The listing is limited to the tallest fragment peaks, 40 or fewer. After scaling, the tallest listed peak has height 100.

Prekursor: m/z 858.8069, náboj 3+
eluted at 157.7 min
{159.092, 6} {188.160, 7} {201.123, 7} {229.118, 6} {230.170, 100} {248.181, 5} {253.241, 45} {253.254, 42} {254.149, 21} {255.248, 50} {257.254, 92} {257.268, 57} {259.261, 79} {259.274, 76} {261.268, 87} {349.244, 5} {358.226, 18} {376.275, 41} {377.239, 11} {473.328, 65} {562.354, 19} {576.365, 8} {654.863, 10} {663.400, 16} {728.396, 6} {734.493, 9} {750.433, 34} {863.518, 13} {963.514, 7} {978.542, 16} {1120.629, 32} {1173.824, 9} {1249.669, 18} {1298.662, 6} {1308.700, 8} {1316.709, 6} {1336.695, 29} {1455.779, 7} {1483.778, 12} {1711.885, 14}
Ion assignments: y1 (376.275); y2 (562.354); y3 (663.400); y4 (750.433); y5 (863.518); y6 (978.542); b1 (377.239); b2 (734.493); b6 (1120.629); b7 (1249.669); b8 (1336.695); b9 (1483.778); b11 (1711.885); y9-NH3 (1308.700); a1 (349.244); a9 (1455.779); Imm-W (159.092); cleaved tag (230.170)
Putative peptide: (tmt)-FK(tmt)PSSDESFLDISTWK(tmt) - very high, 99%
Mass error: +0.1 ppm
Matched intensity: 36%
Backbone bonds with an ion: 12 of 15
Precursor neutral mass: 2573.399 Da
Order not fixed by the main ion series: P3-D6

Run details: The specimen is from Mytilus galloprovincialis. Sample details: material: oocytes; multiplexed conditions: seawater control, DMSO 1.5 M, ethylene glycol 1.5 M, each cryoprotectant with flash freezing or monitored slow freezing; fraction: 7. Enzyme: trypsin. Instrument | LTQ Orbitrap Elite.